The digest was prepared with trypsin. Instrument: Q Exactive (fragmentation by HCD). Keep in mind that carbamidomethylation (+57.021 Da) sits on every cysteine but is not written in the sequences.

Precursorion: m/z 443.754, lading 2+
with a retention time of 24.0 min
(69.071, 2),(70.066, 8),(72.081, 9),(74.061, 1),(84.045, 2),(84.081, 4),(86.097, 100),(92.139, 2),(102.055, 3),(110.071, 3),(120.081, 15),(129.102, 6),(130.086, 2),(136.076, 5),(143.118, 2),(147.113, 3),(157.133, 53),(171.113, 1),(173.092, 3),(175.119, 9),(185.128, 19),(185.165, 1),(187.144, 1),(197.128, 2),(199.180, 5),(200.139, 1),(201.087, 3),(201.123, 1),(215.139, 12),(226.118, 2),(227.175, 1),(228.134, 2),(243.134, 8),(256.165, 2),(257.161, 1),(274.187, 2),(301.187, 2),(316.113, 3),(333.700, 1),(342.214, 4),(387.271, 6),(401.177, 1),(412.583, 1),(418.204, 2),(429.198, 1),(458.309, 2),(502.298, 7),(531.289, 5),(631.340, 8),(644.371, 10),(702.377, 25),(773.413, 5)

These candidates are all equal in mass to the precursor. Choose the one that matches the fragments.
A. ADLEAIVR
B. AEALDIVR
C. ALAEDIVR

Final answer: C, ALAEDIVR.

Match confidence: 98%
Matched peaks:
immonium L/I: 86.097
a2: 157.133
y6: 702.377
b2: 185.128
y1: 175.119
immonium V: 72.081
y5: 631.340
y4: 502.298
y3: 387.271
int AE: 201.087
immonium E: 102.055
int AE-CO: 173.092
int AED: 316.113
immonium E-H2O: 84.045
y2: 274.187
b3: 256.165
y2-NH3: 257.161
int LAED: 429.198